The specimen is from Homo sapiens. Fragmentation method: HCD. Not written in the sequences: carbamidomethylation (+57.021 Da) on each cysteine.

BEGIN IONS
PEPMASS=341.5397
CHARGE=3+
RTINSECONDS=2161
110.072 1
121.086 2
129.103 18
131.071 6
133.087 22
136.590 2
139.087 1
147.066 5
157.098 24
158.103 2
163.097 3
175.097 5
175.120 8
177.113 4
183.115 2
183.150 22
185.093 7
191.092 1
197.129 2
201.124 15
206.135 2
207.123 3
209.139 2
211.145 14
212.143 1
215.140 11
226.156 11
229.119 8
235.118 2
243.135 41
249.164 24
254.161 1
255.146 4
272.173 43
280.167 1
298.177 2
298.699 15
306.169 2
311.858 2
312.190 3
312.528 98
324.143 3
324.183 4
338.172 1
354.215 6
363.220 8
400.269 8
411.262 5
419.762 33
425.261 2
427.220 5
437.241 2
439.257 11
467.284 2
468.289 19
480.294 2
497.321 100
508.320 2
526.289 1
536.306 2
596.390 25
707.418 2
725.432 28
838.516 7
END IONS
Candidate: SPLEVPKPR 99%
Formula: C46H79N13O13
Mass error: +5.1 ppm
Explained intensity: 85%
Order not shown by the fragments: none
Peak annotations: y1 = 175.120; y2 = 272.173; y2++ = 136.590; y3 = 400.269; y4 = 497.321; y4++ = 249.164; y5 = 596.390; y5++ = 298.699; y6 = 725.432; y6++ = 363.220; y7 = 838.516; y7++ = 419.762; y8++ = 468.289; y8+++ = 312.528; b2 = 185.093; b3 = 298.177; b4 = 427.220; b5 = 526.289; y2-H2O = 254.161; y2-NH3 = 255.146; y4-NH3 = 480.294; y6-H2O = 707.418; y6-H2O++ = 354.215; b3-H2O = 280.167; a2 = 157.098; PL-CO internal = 183.150; VP internal = 197.129; EV-CO internal = 201.124; PL internal = 211.145; LE-CO internal = 215.140; PK internal = 226.156; EV internal = 229.119; LE internal = 243.135; PLEV internal = 439.257; PLEVP internal = 536.306; a2 13C = 158.103